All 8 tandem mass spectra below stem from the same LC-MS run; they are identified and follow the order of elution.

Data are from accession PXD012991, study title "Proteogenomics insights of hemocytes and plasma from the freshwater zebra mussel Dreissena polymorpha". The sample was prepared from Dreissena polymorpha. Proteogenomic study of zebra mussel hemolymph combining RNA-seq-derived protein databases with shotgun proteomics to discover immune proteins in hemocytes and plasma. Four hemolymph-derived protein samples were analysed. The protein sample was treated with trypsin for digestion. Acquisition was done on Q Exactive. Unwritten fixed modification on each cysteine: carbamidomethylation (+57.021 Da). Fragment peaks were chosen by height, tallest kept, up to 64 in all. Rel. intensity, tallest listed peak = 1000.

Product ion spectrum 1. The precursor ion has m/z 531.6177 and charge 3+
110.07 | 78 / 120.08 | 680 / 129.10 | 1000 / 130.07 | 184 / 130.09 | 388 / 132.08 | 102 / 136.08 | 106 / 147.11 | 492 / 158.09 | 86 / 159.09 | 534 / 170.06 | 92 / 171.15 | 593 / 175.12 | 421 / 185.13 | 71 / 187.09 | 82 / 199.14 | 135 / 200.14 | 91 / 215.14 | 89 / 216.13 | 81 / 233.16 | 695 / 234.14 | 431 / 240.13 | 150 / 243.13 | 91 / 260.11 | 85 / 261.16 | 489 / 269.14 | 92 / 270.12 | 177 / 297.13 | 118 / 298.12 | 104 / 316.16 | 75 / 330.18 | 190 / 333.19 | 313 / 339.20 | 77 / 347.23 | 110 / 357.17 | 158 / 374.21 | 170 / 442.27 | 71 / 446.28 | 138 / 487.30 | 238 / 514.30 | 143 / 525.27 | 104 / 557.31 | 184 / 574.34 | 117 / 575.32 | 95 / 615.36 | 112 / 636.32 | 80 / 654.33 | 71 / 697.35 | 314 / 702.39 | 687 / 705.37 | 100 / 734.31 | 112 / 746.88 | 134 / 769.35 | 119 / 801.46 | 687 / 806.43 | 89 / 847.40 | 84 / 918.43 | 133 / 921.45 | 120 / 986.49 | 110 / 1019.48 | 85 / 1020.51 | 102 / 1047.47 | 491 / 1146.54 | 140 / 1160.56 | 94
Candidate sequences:
- VVDEFRADLAEISK isolated at M+1, high
Molecular formula: C70H114N18O24
Protein: Uncharacterized protein (DPMN_159604, A0A9D4IQV8)
Order taken from the database: D3-E4, F5-E11
Peak labels:
imm F	120.08
y1-H2O	129.10
y1-NH3	130.09
y1	147.11
a2	171.15
b2	199.14
y2-H2O	216.13
y2	234.14
y3	347.23
y10++	575.32
y12++	697.35
y13++	746.88

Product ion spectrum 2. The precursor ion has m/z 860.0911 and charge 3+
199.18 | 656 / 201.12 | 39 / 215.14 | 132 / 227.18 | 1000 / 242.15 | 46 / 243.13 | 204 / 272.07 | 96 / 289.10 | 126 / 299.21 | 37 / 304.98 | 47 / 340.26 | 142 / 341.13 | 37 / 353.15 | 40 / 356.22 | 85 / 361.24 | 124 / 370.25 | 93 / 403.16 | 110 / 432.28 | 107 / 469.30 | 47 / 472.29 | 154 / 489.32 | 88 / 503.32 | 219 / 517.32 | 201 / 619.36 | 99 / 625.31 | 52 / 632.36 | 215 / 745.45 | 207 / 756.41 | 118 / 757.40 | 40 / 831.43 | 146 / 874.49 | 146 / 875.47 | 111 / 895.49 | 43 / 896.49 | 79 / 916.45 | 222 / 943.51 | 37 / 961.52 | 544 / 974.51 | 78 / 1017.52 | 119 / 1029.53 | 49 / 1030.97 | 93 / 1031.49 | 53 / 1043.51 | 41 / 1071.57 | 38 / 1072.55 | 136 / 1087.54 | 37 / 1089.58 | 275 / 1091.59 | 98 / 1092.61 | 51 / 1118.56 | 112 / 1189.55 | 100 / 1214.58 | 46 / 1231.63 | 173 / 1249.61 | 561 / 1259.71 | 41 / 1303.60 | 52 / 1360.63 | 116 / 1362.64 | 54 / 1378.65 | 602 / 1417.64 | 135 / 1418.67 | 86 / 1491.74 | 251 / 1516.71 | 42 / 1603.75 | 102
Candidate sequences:
- KGIAFPTCVSVNNCICHFSPLR isolated at M+1, very high
Molecular formula: C112H177N33O31S3
Protein: Peptidase M24 domain-containing protein (DPMN_031729, A0A9D4M2N9)
Order taken from the database: K1-I3, P6-V9, S19-R22
Peak labels:
b3	299.21
b4	370.25
y4	472.29
a5	489.32
b5	517.32
y5	619.36
y6	756.41
y7	916.45
b9	974.51
y8	1029.53
y17++	1030.97
y9	1189.55
y10	1303.60
y11	1417.64
y12	1516.71
y13	1603.75

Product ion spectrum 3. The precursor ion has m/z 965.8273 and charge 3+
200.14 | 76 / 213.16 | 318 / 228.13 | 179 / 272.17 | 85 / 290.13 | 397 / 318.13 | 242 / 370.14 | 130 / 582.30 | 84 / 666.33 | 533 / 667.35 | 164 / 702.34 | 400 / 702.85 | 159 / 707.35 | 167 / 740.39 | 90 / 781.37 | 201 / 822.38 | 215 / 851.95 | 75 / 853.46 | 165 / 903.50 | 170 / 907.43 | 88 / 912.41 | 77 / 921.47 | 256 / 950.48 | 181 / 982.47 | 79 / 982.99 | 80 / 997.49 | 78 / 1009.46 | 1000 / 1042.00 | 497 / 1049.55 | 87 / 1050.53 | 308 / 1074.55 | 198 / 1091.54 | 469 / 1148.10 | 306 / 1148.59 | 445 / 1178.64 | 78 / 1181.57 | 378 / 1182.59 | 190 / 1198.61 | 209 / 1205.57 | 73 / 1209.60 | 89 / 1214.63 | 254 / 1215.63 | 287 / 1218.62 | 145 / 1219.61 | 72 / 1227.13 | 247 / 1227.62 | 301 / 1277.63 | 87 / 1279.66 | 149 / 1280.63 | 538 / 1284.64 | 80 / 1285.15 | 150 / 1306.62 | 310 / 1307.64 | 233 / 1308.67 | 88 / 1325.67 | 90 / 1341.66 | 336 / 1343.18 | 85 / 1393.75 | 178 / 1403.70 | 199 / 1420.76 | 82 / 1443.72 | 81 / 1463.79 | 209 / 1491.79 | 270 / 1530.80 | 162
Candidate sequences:
- LVNDGTIVPRPEEAPPTVPMDYAWAR isolated at M+1, very high
Molecular formula: C130H200N34O39S
Protein: ATP citrate synthase (DPMN_191345, A0A9D3XZ28)
Order taken from the database: L1-V2, P9-E13, T17-V18, Y22-R26
Peak labels:
b2	213.16
b6-H2O	582.30
y5	666.33
y12++	702.34
y6	781.37
y7	912.41
y8	1009.46
y18++	1042.00
y19++	1091.54
y20++	1148.10
y21++	1198.61
y10	1209.60
y22-NH3++	1218.62
y22++	1227.13
y23++	1284.64
y23++ 13C	1285.15
y11	1306.62
y24++	1341.66
y12	1403.70
b13	1420.76
a14	1463.79
b14	1491.79

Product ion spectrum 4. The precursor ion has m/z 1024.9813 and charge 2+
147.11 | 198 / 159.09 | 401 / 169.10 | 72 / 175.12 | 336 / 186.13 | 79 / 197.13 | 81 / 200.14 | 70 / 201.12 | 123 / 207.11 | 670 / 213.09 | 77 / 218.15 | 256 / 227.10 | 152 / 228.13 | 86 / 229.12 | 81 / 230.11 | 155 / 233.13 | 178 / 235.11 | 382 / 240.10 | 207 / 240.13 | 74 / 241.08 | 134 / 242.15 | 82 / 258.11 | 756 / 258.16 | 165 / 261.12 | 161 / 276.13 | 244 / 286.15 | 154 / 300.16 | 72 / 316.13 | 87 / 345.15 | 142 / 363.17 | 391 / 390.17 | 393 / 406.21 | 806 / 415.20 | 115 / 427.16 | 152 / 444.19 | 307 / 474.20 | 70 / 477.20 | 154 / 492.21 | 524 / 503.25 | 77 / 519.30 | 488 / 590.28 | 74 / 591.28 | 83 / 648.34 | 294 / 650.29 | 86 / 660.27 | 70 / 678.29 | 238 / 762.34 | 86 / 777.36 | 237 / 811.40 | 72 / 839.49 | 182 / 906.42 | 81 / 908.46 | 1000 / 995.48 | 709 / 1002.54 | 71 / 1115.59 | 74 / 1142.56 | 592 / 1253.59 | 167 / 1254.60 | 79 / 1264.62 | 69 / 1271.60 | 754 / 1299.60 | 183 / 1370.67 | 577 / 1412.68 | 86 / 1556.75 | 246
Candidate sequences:
- SFQEWVEFSPYEIGMAK isolated at M+1, very high
Molecular formula: C96H134N20O28S
Order taken from the database: S1-F2, G14-M15
Peak labels:
y1	147.11
imm W	159.09
y2-H2O	200.14
y2-NH3	201.12
a2	207.11
y2	218.15
internal VE	229.12
internal QE-CO	230.11
internal PY-CO	233.13
b2	235.11
internal QE-H2O	240.10
internal QE	258.11
internal WV-CO	258.16
internal PY	261.12
internal FQ	276.13
internal WV	286.15
internal EIG	300.16
internal EW	316.13
b3-H2O	345.15
b3	363.17
internal PYE	390.17
y4	406.21
internal QEW	444.19
b4-H2O	474.20
internal SPYE	477.20
b4	492.21
internal PYEI	503.25
y5	519.30
y6	648.34
a5	650.29
b5-H2O	660.27
b5	678.29
b6	777.36
y7	811.40
y8	908.46
y9	995.48
y10	1142.56
y11-H2O	1253.59
y11	1271.60
y12	1370.67
y13	1556.75

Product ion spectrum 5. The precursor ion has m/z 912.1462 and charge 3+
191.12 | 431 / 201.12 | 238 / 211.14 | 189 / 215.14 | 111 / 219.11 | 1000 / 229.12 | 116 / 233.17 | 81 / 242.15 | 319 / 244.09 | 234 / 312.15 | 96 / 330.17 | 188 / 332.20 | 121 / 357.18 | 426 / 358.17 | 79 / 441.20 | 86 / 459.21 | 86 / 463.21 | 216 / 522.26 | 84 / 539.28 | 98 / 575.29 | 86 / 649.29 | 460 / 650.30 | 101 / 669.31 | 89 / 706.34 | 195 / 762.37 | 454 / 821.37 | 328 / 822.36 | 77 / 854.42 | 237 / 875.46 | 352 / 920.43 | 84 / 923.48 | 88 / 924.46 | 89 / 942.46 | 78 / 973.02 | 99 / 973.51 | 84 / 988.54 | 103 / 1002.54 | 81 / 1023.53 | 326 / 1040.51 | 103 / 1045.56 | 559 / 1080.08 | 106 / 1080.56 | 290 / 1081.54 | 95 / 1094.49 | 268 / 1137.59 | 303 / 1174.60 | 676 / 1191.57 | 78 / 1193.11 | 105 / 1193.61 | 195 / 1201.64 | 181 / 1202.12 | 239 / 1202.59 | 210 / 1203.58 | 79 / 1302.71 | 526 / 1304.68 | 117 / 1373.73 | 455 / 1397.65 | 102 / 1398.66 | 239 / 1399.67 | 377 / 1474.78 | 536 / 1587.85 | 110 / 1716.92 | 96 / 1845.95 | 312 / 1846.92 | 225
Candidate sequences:
- FAIQDITVEELTAKEGLLLWCQR isolated at M+1, high
Molecular formula: C123H197N31O37S
Protein: F-actin cross-linking protein (DPMN_090261, A0A9D4KXE1)
Order taken from the database: F1-A2, C21-R23
Peak labels:
a2	191.12
internal TV	201.12
internal IT	215.14
b2	219.11
internal DI	229.12
internal IQ	242.15
internal QD	244.09
internal DIT-H2O	312.15
internal DIT	330.17
b3	332.20
internal IQD	357.18
internal TVEE	459.21
y3	463.21
b5	575.29
y4	649.29
y5	762.37
y6	875.46
y15++	923.48
y16++	973.02
y7	988.54
y17++	1023.53
y8	1045.56
y18++	1080.08
y19++	1137.59
y9	1174.60
y20-NH3++	1193.11
y20-NH3++ 13C	1193.61
y20++	1201.64
y10	1302.71
y11	1373.73
y12	1474.78
y13	1587.85
y14	1716.92
y15	1845.95

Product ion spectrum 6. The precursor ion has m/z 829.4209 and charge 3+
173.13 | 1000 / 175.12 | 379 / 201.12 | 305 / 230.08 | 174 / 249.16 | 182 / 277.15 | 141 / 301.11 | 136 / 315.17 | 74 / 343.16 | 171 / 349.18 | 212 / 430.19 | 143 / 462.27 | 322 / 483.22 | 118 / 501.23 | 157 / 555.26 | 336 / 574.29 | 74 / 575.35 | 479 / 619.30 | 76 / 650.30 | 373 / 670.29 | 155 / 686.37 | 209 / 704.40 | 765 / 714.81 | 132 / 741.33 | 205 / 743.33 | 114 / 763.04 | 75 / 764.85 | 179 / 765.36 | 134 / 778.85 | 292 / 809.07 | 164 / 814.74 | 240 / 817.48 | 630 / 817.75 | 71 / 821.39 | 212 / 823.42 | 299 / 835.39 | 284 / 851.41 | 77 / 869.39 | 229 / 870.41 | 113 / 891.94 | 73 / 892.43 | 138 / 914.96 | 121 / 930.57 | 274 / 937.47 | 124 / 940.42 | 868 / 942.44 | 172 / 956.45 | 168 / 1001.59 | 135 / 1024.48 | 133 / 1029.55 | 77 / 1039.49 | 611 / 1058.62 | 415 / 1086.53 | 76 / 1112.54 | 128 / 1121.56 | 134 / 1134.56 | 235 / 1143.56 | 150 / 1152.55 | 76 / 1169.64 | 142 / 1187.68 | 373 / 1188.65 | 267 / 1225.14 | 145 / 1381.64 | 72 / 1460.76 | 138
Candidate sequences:
- SINDAIKFVGTDEGALIEILSSR plus a calcium ion in place of two protons (+37.947 Da), site not determined, high
Peak labels:
a2	173.13
y1	175.12
b2	201.12
internal ND	230.08
internal NDA	301.11
b3	315.17
internal IND	343.16
y3	349.18
b4	430.19
y4	462.27
b5-H2O	483.22
b5	501.23
y5	575.35
b12++	650.30
y6-H2O	686.37
y6	704.40
b13++	714.81
y14-NH3++	741.33
b14++	743.33
b15++	778.85
y7	817.48
precursor-H2O+++	823.42
b16++	835.39
b17++	891.94
y8	930.57
b18++	956.45
y9	1001.59
y10	1058.62
y20++	1086.53
y21-H2O++	1134.56
y21++	1143.56
y11-H2O	1169.64
y11	1187.68

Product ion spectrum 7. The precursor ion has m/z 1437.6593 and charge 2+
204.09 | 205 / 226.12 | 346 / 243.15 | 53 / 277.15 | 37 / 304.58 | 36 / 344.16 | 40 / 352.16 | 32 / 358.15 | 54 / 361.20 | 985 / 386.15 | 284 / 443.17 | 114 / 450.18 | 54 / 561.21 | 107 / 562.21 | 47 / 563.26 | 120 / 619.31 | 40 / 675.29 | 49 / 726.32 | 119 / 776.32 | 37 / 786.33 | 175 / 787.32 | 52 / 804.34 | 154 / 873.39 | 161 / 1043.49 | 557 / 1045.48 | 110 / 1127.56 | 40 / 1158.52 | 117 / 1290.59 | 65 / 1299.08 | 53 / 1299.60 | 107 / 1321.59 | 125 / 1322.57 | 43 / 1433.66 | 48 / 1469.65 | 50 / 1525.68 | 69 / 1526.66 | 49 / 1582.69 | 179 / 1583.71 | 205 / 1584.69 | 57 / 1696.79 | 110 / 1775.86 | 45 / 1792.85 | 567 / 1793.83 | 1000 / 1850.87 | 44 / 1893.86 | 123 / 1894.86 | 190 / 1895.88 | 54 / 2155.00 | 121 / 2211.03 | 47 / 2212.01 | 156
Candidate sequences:
- LYPQCGPYTPLGGFYDGLFYSDWR isolated at M+2, high
- LYPQ[Deamidated]CGPYTPLGGFYDGLFYSDWR isolated at M+1, very low
A deamidated peptide is hard to tell from a heavier isotope of the unmodified one.
Molecular formula: C137H182N30O37S
Protein: Fibrinogen C-terminal domain-containing protein (DPMN_048702, A0A9D4DC24)
Order taken from the database: L1-Y2, P3-C5, G6-Y8, P10-L11, G13-F14, G17-L18, S21-D22, W23-R24
Peak labels for the leading candidate:
internal PQ	226.12
b2	277.15
y2	361.20
internal PQC	386.15
internal PQCG	443.17
y4	563.26
y5	726.32
y6	873.39
y8	1043.49
y9	1158.52
y10	1321.59
y12	1525.68
y13	1582.69
b15-H2O	1696.79
y15	1792.85
y16	1893.86
y16 13C	1894.86
y19	2211.03

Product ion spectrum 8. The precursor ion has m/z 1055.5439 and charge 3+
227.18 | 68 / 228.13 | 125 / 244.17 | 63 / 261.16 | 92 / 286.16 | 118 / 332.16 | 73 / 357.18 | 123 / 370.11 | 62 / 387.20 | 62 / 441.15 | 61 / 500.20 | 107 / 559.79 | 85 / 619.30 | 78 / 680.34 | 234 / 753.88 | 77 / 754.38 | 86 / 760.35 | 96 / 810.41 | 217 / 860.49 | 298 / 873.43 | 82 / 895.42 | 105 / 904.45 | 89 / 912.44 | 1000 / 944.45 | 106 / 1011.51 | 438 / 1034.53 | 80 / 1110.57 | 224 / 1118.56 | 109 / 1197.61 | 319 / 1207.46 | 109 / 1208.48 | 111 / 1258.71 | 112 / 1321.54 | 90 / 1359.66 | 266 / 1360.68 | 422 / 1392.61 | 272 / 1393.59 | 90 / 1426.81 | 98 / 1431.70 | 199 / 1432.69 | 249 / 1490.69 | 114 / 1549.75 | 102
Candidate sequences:
- EVQVYKIPSEADFLIAYSVVPGYFSWR isolated at M+1, high
Molecular formula: C152H219N33O41
Protein: Caspase-3 (DPMN_026363, A0A9D4LRI7)
Order taken from the database: E1-Q3, V4-Y5, K6-I7, P8-D12, P21-R27
Peak labels:
internal LI	227.18
internal VQ	228.13
internal FL	261.16
b3	357.18
internal PSEAD	500.20
b5	619.30
b12++	680.34
b13++	753.88
b13++ 13C	754.38
b14++	810.41
b7	860.49
y7-NH3	895.42
y7	912.44
y8	1011.51
y9	1110.57
y10	1197.61
b12	1359.66
y11	1360.68
y12	1431.70
y12 13C	1432.69